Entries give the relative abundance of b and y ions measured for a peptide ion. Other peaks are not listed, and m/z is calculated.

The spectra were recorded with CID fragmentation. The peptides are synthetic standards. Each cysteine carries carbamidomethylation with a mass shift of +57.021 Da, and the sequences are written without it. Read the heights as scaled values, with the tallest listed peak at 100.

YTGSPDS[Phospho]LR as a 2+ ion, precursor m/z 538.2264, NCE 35
(175.1190 9) "y1"
(265.1183 53) "b2"
(285.6178 1) "y4++"
(288.2030 9) "y2"
(322.1397 5) "b3"
(334.1442 6) "y5++"
(377.6602 2) "y6++"
(406.1709 6) "y7++"
(409.1718 35) "b4"
(455.2014 6) "y3"
(456.6948 11) "y8++"
(506.2245 17) "b5"
(570.2283 11) "y4"
(621.2515 4) "b6"
(667.2811 77) "y5"
(754.3131 11) "y6"
(788.2498 2) "b7"
(811.3346 100) "y7"
(901.3339 2) "b8"
(912.3823 7) "y8"

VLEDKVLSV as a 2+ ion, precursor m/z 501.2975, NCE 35
(205.1183 17) "y2"
(213.1598 33) "b2"
(318.2024 5) "y3"
(342.2024 6) "b3"
(395.2213 2) "y7++"
(417.2708 1) "y4"
(442.7580 7) "b8++"
(451.7633 7) "y8++"
(457.2293 3) "b4"
(545.3657 3) "y5"
(585.3243 3) "b5"
(660.3926 17) "y6"
(684.3926 7) "b6"
(789.4352 100) "y7"
(797.4767 35) "b7"
(884.5088 12) "b8"
(902.5193 4) "y8"

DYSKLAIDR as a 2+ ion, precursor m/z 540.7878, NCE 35
(279.0975 9) "b2"
(290.1459 7) "y2"
(294.1792 2) "y5++"
(358.2267 11) "y6++"
(366.1296 6) "b3"
(401.7427 37) "y7++"
(403.2299 15) "y3"
(474.2671 100) "y4"
(483.2744 71) "y8++"
(494.2245 6) "b4"
(587.3511 72) "y5"
(607.3086 12) "b5"
(678.3457 6) "b6"
(715.4461 19) "y6"
(791.4298 4) "b7"
(802.4781 28) "y7"

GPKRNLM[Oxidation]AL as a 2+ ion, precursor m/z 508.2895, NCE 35
(203.1390 5) "y2"
(333.7059 11) "b6++"
(350.1744 11) "y3"
(367.2049 32) "y6++"
(407.2236 47) "b7++"
(431.2524 32) "y7++"
(439.2776 11) "b4"
(442.7422 100) "b8++"
(479.7787 5) "y8++"
(553.3205 11) "b5"
(666.4045 32) "b6"
(733.4025 16) "y6"
(813.4399 11) "b7"
(861.4975 5) "y7"

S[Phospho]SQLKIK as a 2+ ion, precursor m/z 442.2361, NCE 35
(147.1128 38) "y1"
(255.0377 7) "b2"
(260.1969 76) "y2"
(312.6413 6) "b5++"
(315.2209 12) "y5++"
(358.7369 100) "y6++"
(369.1833 38) "b6++"
(383.0963 36) "b3"
(388.2918 46) "y3"
(496.1803 39) "b4"
(501.3759 51) "y4"
(624.2753 25) "b5"
(629.4344 9) "y5"
(716.4665 1) "y6"
(737.3593 43) "b6"

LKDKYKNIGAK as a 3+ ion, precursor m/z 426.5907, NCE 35
(147.1128 4) "y1"
(242.1863 9) "b2"
(243.1577 3) "b4++"
(275.1714 7) "y3"
(315.7003 4) "y6++"
(324.6894 1) "b5++"
(357.2133 8) "b3"
(388.2554 20) "y4"
(397.2320 10) "y7++"
(445.7584 2) "b7++"
(461.2794 26) "y8++"
(485.3082 5) "b4"
(502.2984 25) "y5"
(518.7929 100) "y9++"
(530.8111 4) "b9++"
(566.3297 31) "b10++"
(582.8404 44) "y10++"
(630.3933 6) "y6"
(648.3715 2) "b5"
(776.4665 3) "b6"
(793.4567 9) "y7"
(890.5094 5) "b7"
(1036.5786 1) "y9"

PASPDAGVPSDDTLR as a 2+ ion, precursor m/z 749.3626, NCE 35
(256.1292 5) "b3"
(353.1819 1) "b4"
(389.2507 4) "y3"
(468.2089 5) "b5"
(504.2776 5) "y4"
(539.2460 4) "b6"
(596.2675 3) "b7"
(621.8017 17) "y12++"
(665.3177 15) "y13++"
(695.3359 25) "b8"
(700.8362 1) "y14++"
(706.3366 4) "y6"
(803.3893 100) "y7"
(902.4578 6) "y8"
(959.4792 21) "y9"
(994.4476 3) "b11"
(1030.5164 14) "y10"
(1109.4746 2) "b12"
(1145.5433 2) "y11"
(1242.5961 22) "y12"
(1329.6281 5) "y13"

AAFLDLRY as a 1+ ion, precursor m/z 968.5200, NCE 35
(338.1823 2) "y2"
(403.2340 2) "b4"
(451.2664 100) "y3"
(518.2609 6) "b5"
(566.2933 4) "y4"
(631.3450 5) "b6"
(679.3774 1) "y5"
(787.4461 26) "b7"
(826.4457 6) "y6"
(897.4828 2) "y7"

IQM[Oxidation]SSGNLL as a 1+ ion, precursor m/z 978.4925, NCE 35
(389.1853 2) "b3"
(476.2173 4) "b4"
(503.2824 2) "y5"
(563.2494 5) "b5"
(590.3144 7) "y6"
(620.2708 4) "b6"
(734.3138 20) "b7"
(737.3498 29) "y7"
(847.3978 100) "b8"
(865.4084 2) "y8"

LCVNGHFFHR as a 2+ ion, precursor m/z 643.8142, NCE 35
(274.1220 28) "b2"
(312.1779 28) "y2"
(372.1904 6) "y5++"
(373.1904 42) "b3"
(400.7012 6) "y6++"
(414.6947 4) "b7++"
(457.7226 20) "y7++"
(459.2463 64) "y3"
(487.2333 8) "b4"
(507.2568 74) "y8++"
(544.2548 10) "b5"
(556.7584 6) "b9++"
(587.2722 62) "y9++"
(606.3147 88) "y4"
(681.3137 34) "b6"
(743.3736 30) "y5"
(800.3951 74) "y6"
(828.3821 28) "b7"
(914.4380 100) "y7"
(975.4506 28) "b8"
(1013.5064 78) "y8"
(1112.5094 48) "b9"
(1173.5371 4) "y9"

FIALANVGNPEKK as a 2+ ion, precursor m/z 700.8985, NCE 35
(261.1598 10) "b2"
(332.1969 20) "b3"
(386.2216 1) "y7++"
(404.2504 2) "y3"
(443.2431 3) "y8++"
(445.2809 8) "b4"
(478.7616 4) "y9++"
(501.3031 2) "y4"
(516.3181 17) "b5"
(535.3036 8) "y10++"
(570.8222 33) "y11++"
(615.3461 69) "y5"
(627.8457 4) "b12++"
(630.3610 3) "b6"
(672.3675 23) "y6"
(729.4294 22) "b7"
(786.4509 100) "b8"
(885.4789 48) "y8"
(900.4938 2) "b9"
(956.5160 42) "y9"
(1069.6000 9) "y10"
(1140.6372 10) "y11"
(1253.7212 2) "y12"
(1254.6841 16) "b12"

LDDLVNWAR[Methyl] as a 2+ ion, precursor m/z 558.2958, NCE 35
(189.1346 13) "y1"
(229.1183 19) "b2"
(260.1717 20) "y2"
(280.6506 1) "y4++"
(344.1452 46) "b3"
(444.2403 9) "y7++"
(446.2510 30) "y3"
(457.2293 41) "b4"
(501.7538 1) "y8++"
(659.3624 100) "y5"
(670.3406 14) "b6"
(772.4464 20) "y6"
(856.4199 10) "b7"
(887.4734 48) "y7"
(927.4570 13) "b8"
(1002.5003 7) "y8"

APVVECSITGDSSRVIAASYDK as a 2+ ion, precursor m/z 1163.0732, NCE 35
(425.2031 9) "y3"
(496.2766 6) "b5"
(512.2351 18) "y4"
(583.2722 12) "y5"
(598.8171 6) "y11++"
(654.3093 21) "y6"
(656.3073 6) "b6"
(684.8413 6) "y13++"
(743.3392 6) "b7"
(767.3934 9) "y7"
(779.8801 12) "b15++"
(856.4233 6) "b8"
(866.4618 9) "y8"
(871.9407 9) "b17++"
(950.9753 6) "b19++"
(957.4710 9) "b9"
(979.9598 9) "y18++"
(1014.4924 6) "b10"
(1022.5629 3) "y9"
(1029.4940 26) "y19++"
(1032.5070 15) "b20++"
(1079.0282 12) "y20++"
(1090.0204 41) "b21++"
(1109.5950 29) "y10"
(1127.5547 21) "y21++"
(1129.5194 100) "b11"
(1196.6270 62) "y11"
(1311.6539 9) "y12"
(1368.6754 35) "y13"
(1459.6846 9) "b14"
(1469.7230 21) "y14"
(1558.7529 12) "b15"
(1582.8071 6) "y15"
(1669.8391 6) "y16"
(1671.8370 56) "b16"
(1742.8741 24) "b17"
(1813.9113 29) "b18"
(1829.8698 21) "y17"
(1900.9434 18) "b19"
(1958.9124 6) "y18"

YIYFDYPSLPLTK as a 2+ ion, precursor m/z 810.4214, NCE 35
(248.1605 2) "y2"
(277.1547 14) "b2"
(361.2445 1) "y3"
(440.2180 17) "b3"
(458.2973 50) "y4"
(459.7684 8) "y8++"
(517.2819 4) "y9++"
(571.3813 28) "y5"
(587.2864 13) "b4"
(658.4134 12) "y6"
(672.3477 45) "y11++"
(702.3134 35) "b5"
(728.8898 10) "y12++"
(755.4662 100) "y7"
(865.3767 39) "b6"
(918.5295 38) "y8"
(962.4294 5) "b7"
(1033.5564 44) "y9"
(1049.4614 15) "b8"
(1162.5455 50) "b9"
(1180.6249 41) "y10"
(1259.5983 3) "b10"
(1343.6882 57) "y11"
(1372.6824 3) "b11"
(1456.7722 2) "y12"
(1473.7301 12) "b12"